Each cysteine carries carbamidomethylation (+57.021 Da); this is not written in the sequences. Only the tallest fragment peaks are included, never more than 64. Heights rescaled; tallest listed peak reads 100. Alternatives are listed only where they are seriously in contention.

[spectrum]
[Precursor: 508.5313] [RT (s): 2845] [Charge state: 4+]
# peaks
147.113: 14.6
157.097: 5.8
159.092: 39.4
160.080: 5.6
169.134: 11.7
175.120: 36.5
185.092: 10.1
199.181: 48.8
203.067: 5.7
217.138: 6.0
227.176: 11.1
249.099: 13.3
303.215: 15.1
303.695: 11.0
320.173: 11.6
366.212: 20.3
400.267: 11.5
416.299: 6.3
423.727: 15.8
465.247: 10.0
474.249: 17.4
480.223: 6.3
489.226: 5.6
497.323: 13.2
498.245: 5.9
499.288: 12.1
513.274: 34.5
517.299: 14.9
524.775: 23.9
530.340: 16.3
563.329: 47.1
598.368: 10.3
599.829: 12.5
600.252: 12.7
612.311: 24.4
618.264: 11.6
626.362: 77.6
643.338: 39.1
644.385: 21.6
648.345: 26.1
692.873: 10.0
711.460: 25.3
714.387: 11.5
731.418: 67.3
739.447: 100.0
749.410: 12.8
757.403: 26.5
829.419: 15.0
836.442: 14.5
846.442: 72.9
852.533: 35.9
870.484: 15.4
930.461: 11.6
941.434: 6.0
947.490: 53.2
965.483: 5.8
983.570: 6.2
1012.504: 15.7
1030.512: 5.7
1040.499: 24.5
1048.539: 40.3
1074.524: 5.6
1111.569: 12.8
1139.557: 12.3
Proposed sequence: IINRLELMTTDSNNLKR, probability 0.99
Modified residues: none | Calculated monoisotopic mass: 2030.0943 Da | Error: +0.9 ppm | Share of listed intensity explained: 50% | Bonds covered: 13 of 16 | Organism: Streptococcus mutans | Neutral mass: 2030.096 Da | Order taken from the database: N3-R4, L5-E6
Fragment annotation: 739.45: b6 | 846.44: y7 | 731.42: y6 | 947.49: y8 | 199.18: a2 | 1048.54: y9 | 175.12: y1 | 852.53: b7 | 524.78: y9++ | 644.39: y5 | 366.21: y6++ | 474.25: y8++ | 530.34: y4 | 423.73: y7++ | 303.22: y2 | 829.42: y7-NH3 | 497.32: b4 | 930.46: y8-NH3 | 714.39: y6-NH3 | 227.18: b2 | 465.25: y8-H2O++ | 416.30: y3 | 983.57: b8 | 203.07: internal-DS

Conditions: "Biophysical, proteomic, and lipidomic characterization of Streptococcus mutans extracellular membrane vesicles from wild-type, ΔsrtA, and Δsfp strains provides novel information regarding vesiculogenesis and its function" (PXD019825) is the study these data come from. organism=Streptococcus mutans serotype C. Sample details: material: cytoplasmic membrane; medium: Terleckyj defined medium; genotype: srtA deletion. Cleaved with trypsin. Analysis was carried out on Q Exactive HF.